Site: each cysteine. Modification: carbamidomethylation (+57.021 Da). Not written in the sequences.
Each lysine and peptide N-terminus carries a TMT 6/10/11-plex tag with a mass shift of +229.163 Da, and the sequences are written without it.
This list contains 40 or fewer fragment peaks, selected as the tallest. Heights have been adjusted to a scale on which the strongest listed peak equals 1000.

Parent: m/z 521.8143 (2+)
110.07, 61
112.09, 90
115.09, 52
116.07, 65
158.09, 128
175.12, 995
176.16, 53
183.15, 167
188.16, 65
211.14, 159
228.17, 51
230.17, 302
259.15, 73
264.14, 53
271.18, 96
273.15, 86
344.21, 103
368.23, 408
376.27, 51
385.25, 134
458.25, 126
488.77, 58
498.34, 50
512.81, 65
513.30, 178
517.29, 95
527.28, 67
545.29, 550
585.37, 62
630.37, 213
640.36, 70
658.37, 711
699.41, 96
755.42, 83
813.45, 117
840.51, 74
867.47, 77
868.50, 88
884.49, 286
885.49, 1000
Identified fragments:
y1 175.12
b4 658.37
b3 545.29
y3-NH3 368.23
whole tag 230.17
a4 630.37
p-NH3^2 513.30
internal LP-CO 183.15
internal LP 211.14
y3 385.25
y1-NH3 158.09
b2 458.25
b1 344.21
y2-NH3 271.18
y6 699.41
a3 517.29
imm R-NH3 112.09
b6 868.50
b5 755.42
a6 840.51
b4-H2O 640.36
b3-H2O 527.28
p-H2O^2 512.81
y5 585.37
y4 498.34
Leading candidate: NNSLPLR 80%; else NNSIPIR 15%

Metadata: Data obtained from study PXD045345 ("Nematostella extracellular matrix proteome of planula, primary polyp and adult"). The sample comes from Nematostella vectensis. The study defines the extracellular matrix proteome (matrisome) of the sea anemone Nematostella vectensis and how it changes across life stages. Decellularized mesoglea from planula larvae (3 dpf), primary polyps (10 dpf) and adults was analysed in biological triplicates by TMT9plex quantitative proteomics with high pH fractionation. Experimental condition: material: decellularized mesoglea (extracellular matrix). Digestion was done with trypsin. Mass spectrometer: Q Exactive.